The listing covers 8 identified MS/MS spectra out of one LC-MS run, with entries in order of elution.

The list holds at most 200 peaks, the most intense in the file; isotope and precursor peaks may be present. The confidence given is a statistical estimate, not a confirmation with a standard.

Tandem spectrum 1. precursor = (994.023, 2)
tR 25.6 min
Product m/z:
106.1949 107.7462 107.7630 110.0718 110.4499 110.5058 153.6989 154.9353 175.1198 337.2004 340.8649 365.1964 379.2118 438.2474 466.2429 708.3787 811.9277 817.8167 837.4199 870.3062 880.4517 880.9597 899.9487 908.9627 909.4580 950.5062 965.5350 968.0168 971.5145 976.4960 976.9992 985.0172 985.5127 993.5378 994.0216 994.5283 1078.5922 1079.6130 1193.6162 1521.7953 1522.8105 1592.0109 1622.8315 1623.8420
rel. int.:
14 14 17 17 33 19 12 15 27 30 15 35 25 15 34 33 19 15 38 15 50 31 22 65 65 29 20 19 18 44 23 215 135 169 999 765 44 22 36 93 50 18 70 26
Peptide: GLGHTGGTIDKLESIEGFR, 99%
PTMs: none
Cleavages seen: 11 of 18
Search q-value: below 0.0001
Organism: Acididesulfobacillus acetoxydans
Measured neutral mass: 1986.031 Da
Fragment matches: 110.0718 immonium H; 175.1198 y1+; 337.2004 a4+; 365.1964 b4+; 379.2118 y3+; 438.2474 a5+; 466.2429 b5+; 708.3787 y6+; 811.9277 y15++; 837.4199 y7+; 880.4517 y16++; 880.9597 y16++ isotope; 899.9487 y17-H2O++; 908.9627 y17++; 909.4580 y17++ isotope; 950.5062 y8+; 985.0172 p-H2O++; 985.5127 p-H2O++ isotope; 994.0216 p++; 994.5283 p++ isotope; 1078.5922 y9+; 1193.6162 y10+; 1521.7953 y14+; 1522.8105 y14+ isotope; 1622.8315 y15+; 1623.8420 y15+ isotope

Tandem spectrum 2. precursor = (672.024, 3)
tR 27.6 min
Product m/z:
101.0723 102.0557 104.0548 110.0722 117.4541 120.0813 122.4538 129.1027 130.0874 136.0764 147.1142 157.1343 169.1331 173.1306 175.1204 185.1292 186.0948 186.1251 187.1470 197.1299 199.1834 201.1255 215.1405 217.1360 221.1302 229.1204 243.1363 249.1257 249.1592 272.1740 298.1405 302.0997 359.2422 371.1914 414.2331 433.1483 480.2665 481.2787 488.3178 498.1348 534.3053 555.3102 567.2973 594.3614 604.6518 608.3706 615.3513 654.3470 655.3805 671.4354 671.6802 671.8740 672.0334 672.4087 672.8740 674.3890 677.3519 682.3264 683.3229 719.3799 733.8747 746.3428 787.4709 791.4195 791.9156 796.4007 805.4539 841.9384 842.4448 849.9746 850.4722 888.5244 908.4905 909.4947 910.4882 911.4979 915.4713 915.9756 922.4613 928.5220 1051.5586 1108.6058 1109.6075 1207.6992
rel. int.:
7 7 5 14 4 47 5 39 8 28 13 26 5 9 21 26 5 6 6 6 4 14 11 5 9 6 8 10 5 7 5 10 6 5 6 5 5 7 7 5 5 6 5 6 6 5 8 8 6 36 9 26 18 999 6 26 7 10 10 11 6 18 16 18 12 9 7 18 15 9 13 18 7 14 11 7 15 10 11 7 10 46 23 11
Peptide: LAFTGSTEVGYTIADAAAKK, 99%
PTMs: none
Cleavages seen: 11 of 19
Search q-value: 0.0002
Organism: Acididesulfobacillus acetoxydans
Measured neutral mass: 2013.050 Da
Fragment matches: 102.0557 immonium E; 120.0813 immonium F; 129.1027 y1-H2O+; 130.0874 y1-NH3+; 136.0764 immonium Y; 147.1142 y1+; 157.1343 a2+; 185.1292 b2+; 187.1470 TI-CO internal; 197.1299 TI-H2O internal; 201.1255 EV-CO internal; 215.1405 TI internal; 221.1302 FT-CO internal; 229.1204 EV internal; 249.1257 FT internal; 371.1914 IADA internal; 488.3178 y5+; 674.3890 y7+; 719.3799 y14++; 787.4709 y8+; 791.4195 y16++; 791.9156 y16++ isotope; 841.9384 y17++; 842.4448 y17++ isotope; 888.5244 y9+; 915.4713 y18++; 915.9756 y18++ isotope; 1051.5586 y10+; 1108.6058 y11+; 1109.6075 y11+ isotope

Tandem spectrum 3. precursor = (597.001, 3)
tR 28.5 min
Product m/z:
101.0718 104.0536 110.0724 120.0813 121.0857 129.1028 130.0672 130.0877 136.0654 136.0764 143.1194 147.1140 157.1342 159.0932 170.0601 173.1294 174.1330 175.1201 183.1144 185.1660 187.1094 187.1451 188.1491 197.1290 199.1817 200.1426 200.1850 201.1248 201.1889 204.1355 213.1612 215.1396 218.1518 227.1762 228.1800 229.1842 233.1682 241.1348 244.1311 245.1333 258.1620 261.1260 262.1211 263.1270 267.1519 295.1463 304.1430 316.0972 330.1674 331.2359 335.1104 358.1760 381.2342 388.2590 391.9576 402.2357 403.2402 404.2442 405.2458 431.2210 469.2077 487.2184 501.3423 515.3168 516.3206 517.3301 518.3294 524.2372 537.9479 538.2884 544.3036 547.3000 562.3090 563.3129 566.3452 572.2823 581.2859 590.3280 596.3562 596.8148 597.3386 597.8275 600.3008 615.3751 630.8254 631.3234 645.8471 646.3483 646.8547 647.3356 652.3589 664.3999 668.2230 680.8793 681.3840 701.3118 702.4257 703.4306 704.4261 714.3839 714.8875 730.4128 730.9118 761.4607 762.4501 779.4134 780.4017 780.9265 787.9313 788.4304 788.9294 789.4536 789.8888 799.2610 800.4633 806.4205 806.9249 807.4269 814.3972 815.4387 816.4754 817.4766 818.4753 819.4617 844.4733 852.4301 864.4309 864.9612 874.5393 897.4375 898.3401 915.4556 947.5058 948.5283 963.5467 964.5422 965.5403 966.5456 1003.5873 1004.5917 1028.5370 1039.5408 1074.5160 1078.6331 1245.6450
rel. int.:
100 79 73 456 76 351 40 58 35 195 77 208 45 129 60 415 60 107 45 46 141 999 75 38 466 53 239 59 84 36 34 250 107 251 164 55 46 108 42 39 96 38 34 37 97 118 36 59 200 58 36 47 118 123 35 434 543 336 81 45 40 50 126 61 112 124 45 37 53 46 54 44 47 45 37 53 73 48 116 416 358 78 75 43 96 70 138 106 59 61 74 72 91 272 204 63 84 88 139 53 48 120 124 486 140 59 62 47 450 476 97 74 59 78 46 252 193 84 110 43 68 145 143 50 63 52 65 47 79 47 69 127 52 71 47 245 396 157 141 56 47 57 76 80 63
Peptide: TLDVGGDKELPYLGLAK, 99%
PTMs: none
Cleavages seen: 15 of 16
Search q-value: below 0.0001
Measured neutral mass: 1787.981 Da
Fragment matches: 129.1028 y1-H2O+; 130.0877 y1-NH3+; 136.0764 immonium Y; 147.1140 y1+; 187.1451 a2+; 188.1491 a2+ isotope; 197.1290 b2-H2O+; 200.1426 y2-H2O+; 201.1248 y2-NH3+; 215.1396 b2+; 218.1518 y2+; 330.1674 b3+; 331.2359 y3+; 358.1760 GGDK internal; 381.2342 y7++; 388.2590 y4+; 501.3423 y5+; 563.3129 y16+++; 566.3452 y10++; 652.3589 y12++; 664.3999 y6+; 680.8793 y13++; 681.3840 y13++ isotope; 730.4128 y14++; 730.9118 y14++ isotope; 761.4607 y7+; 779.4134 y15-NH3++; 787.9313 y15++; 788.4304 y15++ isotope; 788.9294 y15++ 2nd isotope; 844.4733 y16++; 874.5393 y8+; 897.4375 b9-H2O+; 915.4556 b9+; 1003.5873 y9+; 1004.5917 y9+ isotope; 1028.5370 b10+

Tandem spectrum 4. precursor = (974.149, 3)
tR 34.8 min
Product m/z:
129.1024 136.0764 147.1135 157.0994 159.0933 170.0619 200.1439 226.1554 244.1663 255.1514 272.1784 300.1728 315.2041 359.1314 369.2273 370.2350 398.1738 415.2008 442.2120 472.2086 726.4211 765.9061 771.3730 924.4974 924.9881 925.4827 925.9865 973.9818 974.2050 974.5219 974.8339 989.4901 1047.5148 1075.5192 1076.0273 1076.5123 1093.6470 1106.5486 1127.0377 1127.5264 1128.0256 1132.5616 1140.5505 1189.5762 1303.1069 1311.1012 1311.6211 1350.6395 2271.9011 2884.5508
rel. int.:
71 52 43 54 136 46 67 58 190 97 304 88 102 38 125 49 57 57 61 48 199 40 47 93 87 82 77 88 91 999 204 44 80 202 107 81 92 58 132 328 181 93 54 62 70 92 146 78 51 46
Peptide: WIDENLGDSLWQISGNHNDPSNIAPK, 90%
PTMs: none
Cleavages seen: 9 of 25
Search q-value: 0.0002
Organism: Acididesulfobacillus acetoxydans
Measured neutral mass: 2919.425 Da
Fragment matches: 129.1024 y1-H2O+; 147.1135 y1+; 159.0933 immonium W; 226.1554 y2-H2O+; 244.1663 y2+; 272.1784 a2+; 300.1728 b2+; 315.2041 y3+; 415.2008 b3+; 472.2086 IDEN internal; 726.4211 y7+; 771.3730 b6+; 989.4901 y18++; 1075.5192 y20++; 1076.0273 y20++ isotope; 1189.5762 y11-NH3+; 1311.1012 y24++; 1311.6211 b11-H2O+; 1350.6395 y13+

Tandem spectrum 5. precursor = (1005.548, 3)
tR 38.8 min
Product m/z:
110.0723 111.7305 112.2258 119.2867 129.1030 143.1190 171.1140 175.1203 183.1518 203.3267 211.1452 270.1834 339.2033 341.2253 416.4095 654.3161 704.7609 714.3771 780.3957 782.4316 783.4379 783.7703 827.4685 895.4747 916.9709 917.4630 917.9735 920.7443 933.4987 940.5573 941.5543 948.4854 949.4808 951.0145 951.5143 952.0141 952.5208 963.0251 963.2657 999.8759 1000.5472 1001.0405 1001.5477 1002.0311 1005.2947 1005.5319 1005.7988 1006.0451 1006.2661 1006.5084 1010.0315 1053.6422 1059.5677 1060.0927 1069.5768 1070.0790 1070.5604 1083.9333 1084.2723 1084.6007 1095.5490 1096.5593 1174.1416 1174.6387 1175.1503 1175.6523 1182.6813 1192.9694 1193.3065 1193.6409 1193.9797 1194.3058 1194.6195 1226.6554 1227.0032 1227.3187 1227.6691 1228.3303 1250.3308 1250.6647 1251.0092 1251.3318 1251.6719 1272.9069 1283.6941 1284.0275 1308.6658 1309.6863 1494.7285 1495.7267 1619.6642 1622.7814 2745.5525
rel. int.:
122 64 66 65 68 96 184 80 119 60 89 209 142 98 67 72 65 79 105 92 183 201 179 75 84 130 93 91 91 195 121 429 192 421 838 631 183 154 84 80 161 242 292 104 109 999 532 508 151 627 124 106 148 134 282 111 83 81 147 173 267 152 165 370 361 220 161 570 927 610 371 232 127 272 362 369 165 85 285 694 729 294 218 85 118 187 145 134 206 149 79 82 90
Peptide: VNEKTAALLIEPIQGEGGVFPASEEFLR, 90%
PTMs: none
Cleavages seen: 13 of 27
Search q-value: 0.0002
Organism: Acididesulfobacillus acetoxydans
Measured neutral mass: 3013.622 Da
Fragment matches: 175.1203 y1+; 339.2033 PIQ internal; 714.3771 b7+; 780.3957 y6+; 827.4685 b8+; 916.9709 y17++; 940.5573 b9+; 941.5543 b9+ isotope; 948.4854 y8+; 949.4808 y8+ isotope; 951.5143 b19-H2O++; 952.0141 b19-H2O++ isotope; 952.5208 b19-H2O++ 2nd isotope; 999.8759 p-NH3+++; 1053.6422 b10+; 1095.5490 y9+; 1096.5593 y9+ isotope; 1182.6813 b11+; 1194.6195 y10+; 1308.6658 y12+; 1494.7285 y14+; 1495.7267 y14+ isotope; 1622.7814 y15+

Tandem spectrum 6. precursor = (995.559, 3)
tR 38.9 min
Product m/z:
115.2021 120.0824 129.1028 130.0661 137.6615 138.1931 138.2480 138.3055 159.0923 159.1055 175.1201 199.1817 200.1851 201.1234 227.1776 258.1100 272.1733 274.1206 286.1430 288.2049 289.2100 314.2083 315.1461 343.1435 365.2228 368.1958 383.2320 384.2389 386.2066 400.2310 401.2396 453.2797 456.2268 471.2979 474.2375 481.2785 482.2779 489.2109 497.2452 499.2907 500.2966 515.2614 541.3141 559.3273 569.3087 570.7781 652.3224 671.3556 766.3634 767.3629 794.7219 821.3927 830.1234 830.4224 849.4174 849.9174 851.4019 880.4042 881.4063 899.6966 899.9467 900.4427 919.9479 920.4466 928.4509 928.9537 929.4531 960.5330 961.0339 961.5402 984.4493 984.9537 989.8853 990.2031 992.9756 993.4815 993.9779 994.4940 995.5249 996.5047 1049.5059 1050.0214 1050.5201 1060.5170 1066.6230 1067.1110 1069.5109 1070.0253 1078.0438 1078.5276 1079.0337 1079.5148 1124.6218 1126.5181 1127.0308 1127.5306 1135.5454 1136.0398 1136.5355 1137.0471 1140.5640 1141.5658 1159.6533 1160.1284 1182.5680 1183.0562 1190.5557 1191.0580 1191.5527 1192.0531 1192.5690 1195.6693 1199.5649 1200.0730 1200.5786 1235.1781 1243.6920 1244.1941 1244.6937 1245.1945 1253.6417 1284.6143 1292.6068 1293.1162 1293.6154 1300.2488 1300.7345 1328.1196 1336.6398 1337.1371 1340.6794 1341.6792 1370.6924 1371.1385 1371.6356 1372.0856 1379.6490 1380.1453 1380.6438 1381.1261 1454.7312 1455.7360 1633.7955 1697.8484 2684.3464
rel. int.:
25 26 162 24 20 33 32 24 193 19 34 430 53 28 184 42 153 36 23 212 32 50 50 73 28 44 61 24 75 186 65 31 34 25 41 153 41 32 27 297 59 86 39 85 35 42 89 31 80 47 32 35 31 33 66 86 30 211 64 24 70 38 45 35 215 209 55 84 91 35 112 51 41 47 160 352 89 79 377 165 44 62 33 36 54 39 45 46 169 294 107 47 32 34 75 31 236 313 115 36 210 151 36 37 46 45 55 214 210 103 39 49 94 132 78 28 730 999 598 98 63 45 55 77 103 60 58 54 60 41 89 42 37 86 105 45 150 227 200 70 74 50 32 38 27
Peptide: EQKIPAADLVPGDIVLLEAGDRIPADLR, 90%
PTMs: none
Cleavages seen: 8 of 27
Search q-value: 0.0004
Organism: Acididesulfobacillus acetoxydans
Measured neutral mass: 2983.655 Da
Fragment matches: 175.1201 y1+; 258.1100 b2+; 286.1430 GDI internal; 288.2049 y2+; 289.2100 y2+ isotope; 368.1958 b3-H2O+; 386.2066 b3+; 471.2979 a4+; 481.2785 b4-H2O+; 482.2779 DRIP internal; 499.2907 b4+; 500.2966 b4+ isotope; 960.5330 y18++; 961.0339 y18++ isotope; 961.5402 y18++ 2nd isotope; 989.8853 p-NH3+++; 1066.6230 y20++; 1159.6533 y22++; 1235.1781 y24-NH3++; 1243.6920 y24++; 1244.1941 y24++ isotope; 1244.6937 y24++ 2nd isotope; 1245.1945 y24++ 3rd isotope
Apparently also in the isolation window: IISSWQDGLEGTGWNSLFLNNHDQPR, 3+, precursor 995.49. Ions: 227.1776 b2+; 272.1733 y2+; 314.2083 b3+; 400.2310 y3+; 401.2396 b4+; 515.2614 y4+; 652.3224 y5+; 766.3634 y6+; 880.4042 y7+; 1140.5640 y9+; 1253.6417 y10+; 1340.6794 y11+; 1454.7312 y12+

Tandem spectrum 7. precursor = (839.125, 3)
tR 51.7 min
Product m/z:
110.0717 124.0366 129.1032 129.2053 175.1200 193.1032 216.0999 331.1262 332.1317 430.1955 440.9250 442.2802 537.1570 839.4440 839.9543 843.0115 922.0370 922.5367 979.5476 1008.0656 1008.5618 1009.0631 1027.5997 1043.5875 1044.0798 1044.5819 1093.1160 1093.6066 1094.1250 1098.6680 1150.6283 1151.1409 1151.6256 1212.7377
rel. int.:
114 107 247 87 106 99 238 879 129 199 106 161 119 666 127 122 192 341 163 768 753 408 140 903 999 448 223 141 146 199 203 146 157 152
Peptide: TNDVAGDGTTTATVLAQAIIREGLK, 90%
PTMs: none
Cleavages seen: 8 of 24
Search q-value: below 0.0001
Organism: Acididesulfobacillus acetoxydans
Measured neutral mass: 2514.353 Da
Fragment matches: 129.1032 y1-H2O+; 216.0999 b2+; 331.1262 b3+; 332.1317 b3+ isotope; 430.1955 b4+; 843.0115 y16++; 922.0370 y18++; 922.5367 y18++ isotope; 979.5476 y19++; 1008.0656 y20++; 1008.5618 y20++ isotope; 1009.0631 y20++ 2nd isotope; 1043.5875 y21++; 1093.1160 y22++; 1098.6680 y10+; 1150.6283 y23++

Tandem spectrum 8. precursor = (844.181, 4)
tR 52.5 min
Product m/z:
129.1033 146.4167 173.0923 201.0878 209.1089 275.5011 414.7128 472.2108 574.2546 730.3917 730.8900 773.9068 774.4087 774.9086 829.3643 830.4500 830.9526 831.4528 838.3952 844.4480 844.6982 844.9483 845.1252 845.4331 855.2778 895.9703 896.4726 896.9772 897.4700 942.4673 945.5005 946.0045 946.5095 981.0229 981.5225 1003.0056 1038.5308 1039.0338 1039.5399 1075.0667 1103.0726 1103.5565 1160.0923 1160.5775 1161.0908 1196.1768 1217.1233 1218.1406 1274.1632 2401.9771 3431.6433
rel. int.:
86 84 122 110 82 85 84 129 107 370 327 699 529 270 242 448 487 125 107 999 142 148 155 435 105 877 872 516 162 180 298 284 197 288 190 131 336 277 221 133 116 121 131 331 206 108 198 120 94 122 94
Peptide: AEASDVANAILDGADAVMLSGETAAGRFPVEAVR, 90%
PTMs: none
Cleavages seen: 11 of 33
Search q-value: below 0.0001
Organism: Acididesulfobacillus acetoxydans
Measured neutral mass: 3372.695 Da
Fragment matches: 173.0923 a2+; 201.0878 b2+; 730.3917 y14++; 730.8900 y14++ isotope; 773.9068 y15++; 774.4087 y15++ isotope; 774.9086 y15++ 2nd isotope; 829.3643 b9+; 830.4500 y16++; 830.9526 y16++ isotope; 831.4528 y16++ 2nd isotope; 895.9703 y17++; 896.4726 y17++ isotope; 896.9772 y17++ 2nd isotope; 942.4673 b10+; 945.5005 y18++; 946.0045 y18++ isotope; 946.5095 y18++ 2nd isotope; 981.0229 y19++; 981.5225 y19++ isotope; 1038.5308 y20++; 1039.0338 y20++ isotope; 1039.5399 y20++ 2nd isotope; 1160.0923 y23++

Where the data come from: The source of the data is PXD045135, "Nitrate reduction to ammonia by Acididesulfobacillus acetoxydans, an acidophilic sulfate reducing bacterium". The sample under study is from Acididesulfobacillus acetoxydans. Sample conditions: strain: DSM 29876; material: cells; medium: anoxic basal medium with glycerol and yeast extract; time: mid-exponential phase; treatment: nitrate as electron acceptor (20 mM nitrate). Protein digestion was performed with trypsin. Instrument and fragmentation method: Orbitrap Exploris 480, HCD.